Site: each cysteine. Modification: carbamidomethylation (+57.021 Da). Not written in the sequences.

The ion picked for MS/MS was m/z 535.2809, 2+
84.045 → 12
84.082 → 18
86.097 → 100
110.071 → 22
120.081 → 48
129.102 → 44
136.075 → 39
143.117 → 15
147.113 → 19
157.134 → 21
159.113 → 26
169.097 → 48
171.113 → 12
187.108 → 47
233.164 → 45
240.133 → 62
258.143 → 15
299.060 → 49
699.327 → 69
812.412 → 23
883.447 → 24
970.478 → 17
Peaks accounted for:
- y1 +K, 147.113
- y6, 699.327
- y7 +I, 812.412
- y8 +A, 883.447
- y9 +S, 970.478
- b2 +VS, 187.108
- b3 +A, 258.143
- y1-H2O, 129.102
- b2-H2O, 169.097
- b3-H2O, 240.133
- a2, 159.113
- immonium Q-NH3, 84.045
- immonium K-NH3, 84.082
- immonium L/I, 86.097
- immonium Y, 136.075
Leading candidate: VSAISSQSYK [secure]
Mods: none
Theoretical neutral mass: 1068.5451 Da
Precursor mass error: +2.0 ppm
Matched intensity: 73%
Cleavages seen: 5 of 9
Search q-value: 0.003
Protein match: Aminotransferase (THAPSDRAFT_bd1806, B8LE80)
Residues: 215-224

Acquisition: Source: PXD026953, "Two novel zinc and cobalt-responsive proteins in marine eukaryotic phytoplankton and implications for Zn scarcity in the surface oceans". Conditions of this sample: organism: Thalassiosira pseudonana; strain: CCMP1335; material: whole cells; treatment: zinc added (no cobalt); time: log phase; medium: EDTA-buffered trace metal seawater medium. Peptides were produced with trypsin as the protease. Instrument = Q Exactive.